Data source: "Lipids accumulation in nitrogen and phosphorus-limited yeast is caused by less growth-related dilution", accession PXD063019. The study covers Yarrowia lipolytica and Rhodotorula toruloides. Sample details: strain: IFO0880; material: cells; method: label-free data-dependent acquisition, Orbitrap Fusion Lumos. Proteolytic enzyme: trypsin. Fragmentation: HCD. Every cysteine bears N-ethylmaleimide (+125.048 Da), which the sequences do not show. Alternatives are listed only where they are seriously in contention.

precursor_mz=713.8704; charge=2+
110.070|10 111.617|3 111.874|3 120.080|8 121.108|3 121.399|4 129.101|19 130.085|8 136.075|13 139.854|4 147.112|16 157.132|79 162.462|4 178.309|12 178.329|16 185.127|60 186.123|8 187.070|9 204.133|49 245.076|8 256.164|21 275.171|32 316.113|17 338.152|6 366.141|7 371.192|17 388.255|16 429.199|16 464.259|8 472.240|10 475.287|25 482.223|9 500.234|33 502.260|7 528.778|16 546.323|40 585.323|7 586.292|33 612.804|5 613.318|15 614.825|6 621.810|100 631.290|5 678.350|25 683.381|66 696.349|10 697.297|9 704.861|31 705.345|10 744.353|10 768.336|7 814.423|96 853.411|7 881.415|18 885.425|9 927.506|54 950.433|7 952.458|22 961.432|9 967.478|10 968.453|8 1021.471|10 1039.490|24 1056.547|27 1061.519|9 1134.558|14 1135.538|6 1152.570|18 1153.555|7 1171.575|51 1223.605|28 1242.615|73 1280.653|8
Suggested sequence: ALADEIMHASLAGK, probability 0.99
Calculated mass: 1425.7286 Da; Precursor mass error: -1.6 ppm; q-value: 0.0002; Measured neutral mass: 1425.726 Da
Assignments: 110.070 [H immonium]; 129.101 [y(1)-H2O]; 130.085 [y(1)-NH3]; 147.112 [y(1)]; 157.132 [a(2)]; 185.127 [b(2)]; 186.123 [y(2)-H2O]; 187.070 [AD internal]; 204.133 [y(2)]; 245.076 [DE internal]; 256.164 [b(3)]; 275.171 [y(3)]; 316.113 [ADE internal]; 371.192 [b(4)]; 388.255 [y(4)]; 429.199 [LADE internal]; 464.259 [y(9)^2]; 472.240 [a(5)]; 475.287 [y(5)]; 482.223 [b(5)-H2O]; 500.234 [b(5)]; 528.778 [y(10)^2]; 546.323 [y(6)]; 585.323 [a(6)]; 586.292 [y(11)^2]; 612.804 [y(12)-H2O^2]; 613.318 [b(6)]; 621.810 [y(12)^2]; 678.350 [y(13)^2]; 683.381 [y(7)]; 704.861 [p-H2O^2]; 744.353 [b(7)]; 814.423 [y(8)]; 881.415 [b(8)]; 927.506 [y(9)]; 952.458 [b(9)]; 1021.471 [b(10)-H2O]; 1039.490 [b(10)]; 1056.547 [y(10)]; 1134.558 [b(11)-H2O]; 1152.570 [b(11)]; 1153.555 [y(11)-H2O]; 1171.575 [y(11)]; 1223.605 [b(12)]; 1242.615 [y(12)]